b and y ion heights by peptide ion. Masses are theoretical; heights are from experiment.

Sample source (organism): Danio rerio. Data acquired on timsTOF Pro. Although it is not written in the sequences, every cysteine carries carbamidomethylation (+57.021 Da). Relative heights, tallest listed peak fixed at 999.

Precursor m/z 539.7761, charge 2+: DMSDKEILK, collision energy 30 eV
247.075 202 b(2)
260.197 288 y(2)
334.107 251 b(3)
373.281 368 y(3)
449.134 454 b(4)
502.324 429 y(4)
577.229 349 b(5)
630.419 570 y(5)
706.271 264 b(6)
745.445 129 y(6)
819.355 355 b(7)
832.477 999 y(7)
932.439 74 b(8)
963.518 55 y(8)

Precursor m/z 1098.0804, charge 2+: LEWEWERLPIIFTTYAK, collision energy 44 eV
218.150 999 y(2)
482.261 478 y(4)
583.309 608 y(5)
730.377 825 y(6)
873.378 478 b(6)

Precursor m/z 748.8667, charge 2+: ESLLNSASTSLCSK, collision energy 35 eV
217.082 999 b(2)
234.145 377 y(2)
330.166 754 b(3)
394.175 886 y(3)
443.250 170 b(4)
507.260 434 y(4)
557.293 462 b(5)
594.292 104 y(5)
644.325 85 b(6)
695.339 622 y(6)
715.362 207 b(7)
782.371 726 y(7)
853.408 254 y(8)
940.440 519 y(9)
1054.483 189 y(10)
1167.567 339 y(11)
1280.651 94 y(12)